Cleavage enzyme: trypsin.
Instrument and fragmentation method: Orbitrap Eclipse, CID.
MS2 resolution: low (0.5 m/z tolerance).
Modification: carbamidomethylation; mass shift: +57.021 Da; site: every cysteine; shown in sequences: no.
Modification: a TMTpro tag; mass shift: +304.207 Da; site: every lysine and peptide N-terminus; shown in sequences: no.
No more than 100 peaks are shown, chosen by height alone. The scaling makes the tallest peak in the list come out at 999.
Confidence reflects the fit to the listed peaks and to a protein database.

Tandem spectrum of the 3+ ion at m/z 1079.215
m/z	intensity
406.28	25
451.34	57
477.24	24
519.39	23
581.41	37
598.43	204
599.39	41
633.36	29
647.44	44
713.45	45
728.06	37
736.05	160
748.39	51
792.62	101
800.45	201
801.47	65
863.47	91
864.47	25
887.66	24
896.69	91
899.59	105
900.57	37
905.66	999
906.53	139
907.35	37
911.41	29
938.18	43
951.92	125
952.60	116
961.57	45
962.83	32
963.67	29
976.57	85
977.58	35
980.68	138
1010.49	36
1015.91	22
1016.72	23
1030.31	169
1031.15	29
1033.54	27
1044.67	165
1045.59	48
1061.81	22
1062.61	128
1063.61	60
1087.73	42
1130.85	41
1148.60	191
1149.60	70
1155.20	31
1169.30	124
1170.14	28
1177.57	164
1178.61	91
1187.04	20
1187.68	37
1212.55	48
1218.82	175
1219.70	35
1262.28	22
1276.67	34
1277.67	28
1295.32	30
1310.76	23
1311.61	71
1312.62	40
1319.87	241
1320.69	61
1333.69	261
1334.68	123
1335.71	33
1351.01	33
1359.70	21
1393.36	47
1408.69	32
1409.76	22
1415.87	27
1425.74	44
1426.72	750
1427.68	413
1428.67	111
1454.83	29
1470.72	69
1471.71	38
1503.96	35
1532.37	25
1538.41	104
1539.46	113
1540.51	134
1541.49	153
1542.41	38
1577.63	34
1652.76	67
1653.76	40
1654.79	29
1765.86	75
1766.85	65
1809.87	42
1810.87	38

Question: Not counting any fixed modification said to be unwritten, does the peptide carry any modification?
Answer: No reportable modification.

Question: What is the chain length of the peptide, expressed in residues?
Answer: 23 residues in total.

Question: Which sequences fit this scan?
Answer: TIQSELGDYDPELHGVDYVSDFK [99%]

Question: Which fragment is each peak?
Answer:
ion	m/z
y(13)²⁺	905.66
b(10)	1426.72
b(10) 13C	1427.68
y(9)	1333.69
b(21)²⁺	1319.87
y(2)	598.43
y(4)	800.45
b(8)	1148.60
b(19)²⁺	1218.82
b(16)²⁺	1030.31
y(15)²⁺	1044.67
y(7)	1177.57
y(10)²⁺	736.05
b(15)²⁺	980.68
y(6)	1062.61
b(14)²⁺	951.92
b(18)²⁺	1169.30
y(9) 13C	1334.68
y(5)	899.59
y(11)²⁺	792.62
y(13)-H2O²⁺	896.69
y(7) 13C	1178.61
b(5)	863.47
b(6)	976.57
b(13)	1765.86
b(9)	1311.61
b(8) 13C	1149.60
y(10)	1470.72
b(12)	1652.76
y(4) 13C	801.47
b(13) 13C	1766.85
y(6) 13C	1063.61
y(1)	451.34
b(22)²⁺	1393.36
y(3)	713.45
b(3)	647.44
b(17)²⁺	1087.73
y(13)	1809.87
y(2) 13C	599.39
b(9) 13C	1312.62
b(12) 13C	1653.76
y(13) 13C	1810.87
y(10) 13C	1471.71
y(5) 13C	900.57
y(2)-NH3	581.41
b(6) 13C	977.58
y(8)	1276.67
b(10)-H2O	1408.69
y(20)²⁺	1295.32
y(8) 13C	1277.67
b(7)	1033.54
y(22)²⁺	1415.87
b(5) 13C	864.47
b(1)	406.28
b(2)	519.39
b(20)²⁺	1262.28

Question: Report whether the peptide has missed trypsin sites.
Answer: No missed sites.

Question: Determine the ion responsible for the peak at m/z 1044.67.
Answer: The ion at m/z 1044.67 is y(15)²⁺, corresponding to the last 15 residues (YDPELHGVDYVSDFK), charge 2+.

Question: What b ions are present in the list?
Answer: b1, b2, b3, b5, b6, b7, b8, b9, b10, b12, b13, b14, b15, b16, b17, b18, b19, b20, b21 and b22.

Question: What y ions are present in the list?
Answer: y1, y2, y3, y4, y5, y6, y7, y8, y9, y10, y11, y13, y15, y20 and y22.